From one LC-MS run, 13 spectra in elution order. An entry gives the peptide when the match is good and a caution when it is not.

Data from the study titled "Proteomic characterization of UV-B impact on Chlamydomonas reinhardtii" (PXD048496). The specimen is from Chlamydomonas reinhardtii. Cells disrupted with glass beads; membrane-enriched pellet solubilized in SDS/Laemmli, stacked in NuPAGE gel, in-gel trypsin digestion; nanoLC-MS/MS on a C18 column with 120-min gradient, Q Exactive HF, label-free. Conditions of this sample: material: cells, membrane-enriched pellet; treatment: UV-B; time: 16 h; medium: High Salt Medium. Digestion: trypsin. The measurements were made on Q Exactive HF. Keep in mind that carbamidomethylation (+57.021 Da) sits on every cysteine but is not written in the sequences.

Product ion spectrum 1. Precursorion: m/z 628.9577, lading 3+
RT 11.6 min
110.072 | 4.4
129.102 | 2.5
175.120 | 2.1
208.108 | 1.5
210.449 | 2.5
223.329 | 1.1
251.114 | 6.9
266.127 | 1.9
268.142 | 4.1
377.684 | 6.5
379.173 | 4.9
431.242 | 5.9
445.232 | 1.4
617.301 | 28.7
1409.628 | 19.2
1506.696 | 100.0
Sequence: [+42.0106]-AHQPPDQDSLHGENAAR (prob. 0.90)
Error: +0.1 ppm
Organism: Chlamydomonas reinhardtii
Neutral mass: 1883.851 Da
Ion assignments: 110.072 immonium H, 175.120 y1, 251.114 b2, 266.127 int HQ, 377.684 y7(2+), 379.173 b3, 431.242 y4, 617.301 y6, 1506.696 y14

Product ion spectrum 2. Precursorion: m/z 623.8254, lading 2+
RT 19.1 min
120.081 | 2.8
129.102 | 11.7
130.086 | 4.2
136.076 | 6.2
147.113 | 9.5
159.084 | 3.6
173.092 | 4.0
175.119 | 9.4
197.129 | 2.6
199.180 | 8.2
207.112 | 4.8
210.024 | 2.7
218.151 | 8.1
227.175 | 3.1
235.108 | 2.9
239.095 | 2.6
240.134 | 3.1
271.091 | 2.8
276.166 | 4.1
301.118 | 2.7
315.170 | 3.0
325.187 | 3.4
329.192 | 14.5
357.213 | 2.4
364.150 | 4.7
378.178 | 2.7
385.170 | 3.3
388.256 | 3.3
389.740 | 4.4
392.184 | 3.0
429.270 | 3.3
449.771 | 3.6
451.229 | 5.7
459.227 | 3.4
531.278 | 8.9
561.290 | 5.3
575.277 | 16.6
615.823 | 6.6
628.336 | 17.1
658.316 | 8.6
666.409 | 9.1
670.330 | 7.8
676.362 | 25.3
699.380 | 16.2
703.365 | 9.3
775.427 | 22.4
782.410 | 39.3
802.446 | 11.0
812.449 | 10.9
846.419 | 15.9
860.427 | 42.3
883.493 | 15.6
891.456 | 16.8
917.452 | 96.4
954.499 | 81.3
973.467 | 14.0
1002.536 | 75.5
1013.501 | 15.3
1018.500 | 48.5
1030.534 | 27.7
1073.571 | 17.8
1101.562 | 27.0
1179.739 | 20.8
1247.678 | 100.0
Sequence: AYEALAPQVER (prob. 0.90)
Error: +0.7 ppm
Organism: Chlamydomonas reinhardtii
Neutral mass: 1245.636 Da
Ion assignments: 136.076 immonium Y, 175.119 y1, 207.112 a2, 235.108 b2, 364.150 b3, 628.336 y5, 699.380 y6, 812.449 y7, 883.493 y8

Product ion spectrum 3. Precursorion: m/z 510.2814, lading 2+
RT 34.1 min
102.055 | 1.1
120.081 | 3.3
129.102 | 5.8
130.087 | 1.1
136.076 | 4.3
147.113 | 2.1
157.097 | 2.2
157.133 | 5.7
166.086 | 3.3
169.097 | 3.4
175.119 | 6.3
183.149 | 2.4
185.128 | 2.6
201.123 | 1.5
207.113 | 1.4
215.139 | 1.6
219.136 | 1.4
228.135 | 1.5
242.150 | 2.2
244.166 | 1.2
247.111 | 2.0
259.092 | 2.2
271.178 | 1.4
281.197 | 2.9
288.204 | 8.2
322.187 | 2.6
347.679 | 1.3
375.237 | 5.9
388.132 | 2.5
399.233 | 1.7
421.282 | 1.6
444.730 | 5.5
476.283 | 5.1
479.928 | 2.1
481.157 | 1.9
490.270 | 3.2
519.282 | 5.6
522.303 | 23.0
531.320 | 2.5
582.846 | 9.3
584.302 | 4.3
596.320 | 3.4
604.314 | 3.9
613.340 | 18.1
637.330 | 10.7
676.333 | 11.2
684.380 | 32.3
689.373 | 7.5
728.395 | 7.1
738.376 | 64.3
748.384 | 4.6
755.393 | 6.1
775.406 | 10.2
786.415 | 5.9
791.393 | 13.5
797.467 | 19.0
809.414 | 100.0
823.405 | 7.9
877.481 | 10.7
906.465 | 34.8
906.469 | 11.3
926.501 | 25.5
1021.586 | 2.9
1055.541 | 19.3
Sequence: LPATDFSLR (prob. 0.99)
Error: +3.4 ppm
Organism: Chlamydomonas reinhardtii
Neutral mass: 1018.548 Da
Ion assignments: 120.081 immonium F, 169.097 int PA, 175.119 y1, 183.149 a2, 201.123 int SL, 271.178 y2-NH3, 288.204 y2, 375.237 y3, 444.730 y8-H2O(2+), 522.303 y4, 637.330 y5, 738.376 y6, 809.414 y7, 906.469 y8

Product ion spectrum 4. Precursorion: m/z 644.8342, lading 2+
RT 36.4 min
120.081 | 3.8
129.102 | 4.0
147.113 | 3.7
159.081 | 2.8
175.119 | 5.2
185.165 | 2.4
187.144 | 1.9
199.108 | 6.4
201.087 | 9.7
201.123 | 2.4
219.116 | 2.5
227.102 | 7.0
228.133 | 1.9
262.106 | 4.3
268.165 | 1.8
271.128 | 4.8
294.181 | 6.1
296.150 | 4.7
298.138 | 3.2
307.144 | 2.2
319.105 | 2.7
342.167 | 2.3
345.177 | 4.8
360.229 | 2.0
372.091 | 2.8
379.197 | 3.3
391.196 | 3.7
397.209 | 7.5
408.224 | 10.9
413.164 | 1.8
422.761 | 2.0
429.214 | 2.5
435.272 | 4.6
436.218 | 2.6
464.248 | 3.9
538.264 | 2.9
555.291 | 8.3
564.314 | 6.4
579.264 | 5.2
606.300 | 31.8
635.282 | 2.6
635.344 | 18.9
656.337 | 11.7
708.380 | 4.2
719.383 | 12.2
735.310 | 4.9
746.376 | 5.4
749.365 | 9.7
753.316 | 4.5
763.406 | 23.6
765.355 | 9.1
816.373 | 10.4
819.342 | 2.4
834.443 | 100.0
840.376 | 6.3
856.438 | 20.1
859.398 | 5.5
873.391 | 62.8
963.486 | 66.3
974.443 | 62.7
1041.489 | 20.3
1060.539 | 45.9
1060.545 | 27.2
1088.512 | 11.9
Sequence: LDPEAQAEFLR (prob. 0.90)
Error: +6.1 ppm
Organism: Chlamydomonas reinhardtii
Neutral mass: 1287.654 Da
Ion assignments: 120.081 immonium F, 175.119 y1, 201.123 a2, 298.138 int PEA, 413.164 int DPEA, 435.272 y3, 564.314 y4, 635.344 y5, 746.376 y6-NH3, 763.406 y6, 834.443 y7, 963.486 y8, 1060.545 y9
Likely also present: VLFAHLPNYGR [z=2] - 360.229 b3, 606.300 y5, 719.383 y6, 856.438 y7

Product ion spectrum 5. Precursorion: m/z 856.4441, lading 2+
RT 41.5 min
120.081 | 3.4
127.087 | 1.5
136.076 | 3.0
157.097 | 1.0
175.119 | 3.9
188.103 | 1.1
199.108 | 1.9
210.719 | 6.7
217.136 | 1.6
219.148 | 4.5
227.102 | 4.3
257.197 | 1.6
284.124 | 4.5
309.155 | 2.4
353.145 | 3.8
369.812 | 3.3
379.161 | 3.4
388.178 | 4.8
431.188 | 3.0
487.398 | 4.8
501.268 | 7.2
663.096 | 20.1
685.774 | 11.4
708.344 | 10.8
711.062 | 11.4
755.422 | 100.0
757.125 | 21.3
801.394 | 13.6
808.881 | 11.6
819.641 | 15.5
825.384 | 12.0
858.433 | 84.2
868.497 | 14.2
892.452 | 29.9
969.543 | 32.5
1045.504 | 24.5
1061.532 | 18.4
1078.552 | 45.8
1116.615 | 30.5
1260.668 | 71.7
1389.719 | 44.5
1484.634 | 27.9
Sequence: GPAPEGSFTLPNAVAQR (prob. 0.90)
Error: +2.8 ppm
Organism: Chlamydomonas reinhardtii
Neutral mass: 1710.874 Da
Ion assignments: 120.081 immonium F, 127.087 a2, 175.119 y1, 199.108 int PE-CO, 227.102 int PE, 284.124 int PEG, 755.422 y7, 868.497 y8, 969.543 y9, 1116.615 y10, 1260.668 y12, 1389.719 y13

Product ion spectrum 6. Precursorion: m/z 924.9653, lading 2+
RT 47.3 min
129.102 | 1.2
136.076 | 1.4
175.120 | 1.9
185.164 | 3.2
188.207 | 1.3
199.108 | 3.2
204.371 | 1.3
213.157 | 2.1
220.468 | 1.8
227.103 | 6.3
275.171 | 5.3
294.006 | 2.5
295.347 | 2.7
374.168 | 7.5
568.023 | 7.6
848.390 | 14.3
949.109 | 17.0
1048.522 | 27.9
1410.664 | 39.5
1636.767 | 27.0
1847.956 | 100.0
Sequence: LVPEFSQSLEEESVAGK (prob. 0.90)
Error: +0.4 ppm
Organism: Chlamydomonas reinhardtii
Neutral mass: 1847.916 Da
Ion assignments: 129.102 y1-H2O, 185.164 a2, 199.108 int PE-CO, 213.157 b2, 227.103 int PE, 275.171 y3, 374.168 int PEF, 848.390 y8, 1048.522 y10, 1410.664 y13, 1636.767 y15

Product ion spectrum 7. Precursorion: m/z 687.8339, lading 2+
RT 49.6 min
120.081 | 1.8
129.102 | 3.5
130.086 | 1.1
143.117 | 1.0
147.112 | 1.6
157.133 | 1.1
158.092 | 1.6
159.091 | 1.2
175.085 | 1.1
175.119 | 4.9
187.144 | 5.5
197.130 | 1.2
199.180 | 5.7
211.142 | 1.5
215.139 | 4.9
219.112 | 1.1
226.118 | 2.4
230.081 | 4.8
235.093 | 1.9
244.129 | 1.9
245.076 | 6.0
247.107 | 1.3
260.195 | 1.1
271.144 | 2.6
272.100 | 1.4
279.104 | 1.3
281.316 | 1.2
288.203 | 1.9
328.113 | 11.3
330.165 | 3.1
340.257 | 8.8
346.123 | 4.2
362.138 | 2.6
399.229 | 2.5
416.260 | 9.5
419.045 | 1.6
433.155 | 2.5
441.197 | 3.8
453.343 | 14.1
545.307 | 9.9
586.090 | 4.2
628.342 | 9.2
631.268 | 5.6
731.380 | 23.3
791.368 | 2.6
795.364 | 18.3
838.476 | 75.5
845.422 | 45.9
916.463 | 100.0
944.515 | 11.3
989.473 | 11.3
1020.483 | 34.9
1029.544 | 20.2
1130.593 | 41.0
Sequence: DETLANWEQLR (prob. 0.99)
Error: -3.1 ppm
Organism: Chlamydomonas reinhardtii
Neutral mass: 1373.653 Da
Ion assignments: 158.092 y1-NH3, 159.091 immonium W, 175.119 y1, 187.144 int TL-CO, 197.130 int TL-H2O, 215.139 int TL, 245.076 b2, 288.203 y2, 328.113 b3-H2O, 346.123 b3, 399.229 y3-NH3, 416.260 y3, 441.197 b4-H2O, 545.307 y4, 731.380 y5, 845.422 y6, 916.463 y7, 1029.544 y8, 1130.593 y9

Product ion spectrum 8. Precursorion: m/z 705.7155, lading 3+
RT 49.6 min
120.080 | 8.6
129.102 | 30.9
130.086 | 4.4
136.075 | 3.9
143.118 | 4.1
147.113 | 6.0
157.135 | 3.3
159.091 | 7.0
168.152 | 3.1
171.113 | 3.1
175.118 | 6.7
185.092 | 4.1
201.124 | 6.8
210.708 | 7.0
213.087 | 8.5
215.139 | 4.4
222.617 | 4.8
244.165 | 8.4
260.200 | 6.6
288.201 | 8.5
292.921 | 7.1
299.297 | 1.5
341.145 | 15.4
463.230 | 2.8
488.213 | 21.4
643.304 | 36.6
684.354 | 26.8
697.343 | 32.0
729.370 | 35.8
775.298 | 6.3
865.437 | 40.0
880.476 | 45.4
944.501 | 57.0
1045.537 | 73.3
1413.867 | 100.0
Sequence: DLKPENFLLTSKGPEGELK (prob. 0.90)
Error: -0.6 ppm
Organism: Chlamydomonas reinhardtii
Neutral mass: 2114.125 Da
Ion assignments: 120.080 immonium F, 129.102 y1-H2O, 130.086 y1-NH3, 147.113 y1, 201.124 a2, 260.200 y2, 341.145 int PEN, 488.213 int PENF, 697.343 b6, 729.370 y7, 944.501 y9, 1045.537 y10

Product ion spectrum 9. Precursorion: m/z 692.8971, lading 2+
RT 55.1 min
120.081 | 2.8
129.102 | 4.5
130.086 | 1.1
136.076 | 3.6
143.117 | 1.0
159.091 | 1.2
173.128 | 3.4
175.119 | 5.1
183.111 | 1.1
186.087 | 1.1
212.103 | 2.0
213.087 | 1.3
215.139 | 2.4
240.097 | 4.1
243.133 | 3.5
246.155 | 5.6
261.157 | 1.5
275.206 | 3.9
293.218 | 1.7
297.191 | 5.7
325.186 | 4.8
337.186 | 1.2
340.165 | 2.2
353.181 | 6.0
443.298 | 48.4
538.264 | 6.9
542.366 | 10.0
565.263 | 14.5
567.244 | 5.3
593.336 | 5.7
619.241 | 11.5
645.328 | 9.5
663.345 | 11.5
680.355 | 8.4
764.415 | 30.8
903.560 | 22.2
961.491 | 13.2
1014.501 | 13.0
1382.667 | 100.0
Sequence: [-17.0265]-QQLETFLVPAKK (prob. 0.99)
Error: +2.5 ppm
Organism: Chlamydomonas reinhardtii
Neutral mass: 1383.780 Da
Ion assignments: 120.081 immonium F, 129.102 y1-H2O, 130.086 y1-NH3, 212.103 a2, 240.097 b2, 275.206 y2, 297.191 int PAK, 325.186 a3, 353.181 b3, 443.298 y4, 542.366 y5, 565.263 b5-H2O, 903.560 y8

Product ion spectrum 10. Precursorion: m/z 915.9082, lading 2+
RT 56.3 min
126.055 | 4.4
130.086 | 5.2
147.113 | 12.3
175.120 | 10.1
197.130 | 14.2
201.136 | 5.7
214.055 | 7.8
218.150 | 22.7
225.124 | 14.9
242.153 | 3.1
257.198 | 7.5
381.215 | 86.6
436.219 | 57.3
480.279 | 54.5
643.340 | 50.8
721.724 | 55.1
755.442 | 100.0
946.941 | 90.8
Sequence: [-17.0265]-QLQTM[+15.9949]DDDELYVYAK (prob. 0.90)
Error: -0.6 ppm
Organism: Chlamydomonas reinhardtii
Neutral mass: 1829.802 Da
Ion assignments: 130.086 y1-NH3, 147.113 y1, 197.130 a2, 218.150 y2, 225.124 b2, 381.215 y3, 436.219 b4-H2O, 480.279 y4, 643.340 y5

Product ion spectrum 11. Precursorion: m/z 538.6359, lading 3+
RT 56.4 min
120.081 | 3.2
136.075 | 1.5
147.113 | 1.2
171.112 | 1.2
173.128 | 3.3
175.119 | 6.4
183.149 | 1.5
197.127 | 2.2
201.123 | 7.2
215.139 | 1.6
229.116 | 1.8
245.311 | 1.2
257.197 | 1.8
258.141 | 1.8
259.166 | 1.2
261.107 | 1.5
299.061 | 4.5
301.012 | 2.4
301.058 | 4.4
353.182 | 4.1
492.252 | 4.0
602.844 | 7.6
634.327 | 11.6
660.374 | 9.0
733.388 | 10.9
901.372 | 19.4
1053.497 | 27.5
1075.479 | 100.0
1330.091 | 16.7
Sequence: TVAGVSGPLVVVECVK (prob. 0.90)
Error: +0.0 ppm
Organism: Chlamydomonas reinhardtii
Neutral mass: 1612.886 Da
Ion assignments: 147.113 y1, 173.128 a2, 201.123 b2, 634.327 y5, 733.388 y6

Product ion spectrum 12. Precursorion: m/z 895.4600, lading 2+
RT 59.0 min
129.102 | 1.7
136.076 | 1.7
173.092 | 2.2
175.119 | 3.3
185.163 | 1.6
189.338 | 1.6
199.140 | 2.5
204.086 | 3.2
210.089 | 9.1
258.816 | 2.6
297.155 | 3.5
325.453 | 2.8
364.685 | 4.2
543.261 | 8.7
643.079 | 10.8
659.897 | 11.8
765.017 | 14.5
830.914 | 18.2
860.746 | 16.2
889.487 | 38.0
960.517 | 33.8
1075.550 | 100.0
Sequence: TASPTSAVDAMLLQQTR (prob. 0.90)
Error: +0.8 ppm
Organism: Chlamydomonas reinhardtii
Neutral mass: 1788.905 Da
Ion assignments: 173.092 b2, 175.119 y1, 889.487 y7, 960.517 y8, 1075.550 y9

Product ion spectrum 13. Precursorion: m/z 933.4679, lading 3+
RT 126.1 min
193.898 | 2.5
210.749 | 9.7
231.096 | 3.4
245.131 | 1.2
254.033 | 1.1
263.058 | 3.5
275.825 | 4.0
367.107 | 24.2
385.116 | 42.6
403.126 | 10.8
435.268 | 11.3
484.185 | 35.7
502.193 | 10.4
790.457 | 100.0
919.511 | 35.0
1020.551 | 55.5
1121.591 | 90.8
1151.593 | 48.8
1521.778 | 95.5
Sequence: CGTTVSATEISAVADTLTTEGAQVFLR (prob. 0.60); alternatively anything else (prob. 0.40)
Neutral mass: 2797.382 Da
Ion assignments: 231.096 int TE, 435.268 y3, 790.457 y7, 919.511 y8, 1020.551 y9, 1121.591 y10, 1521.778 y14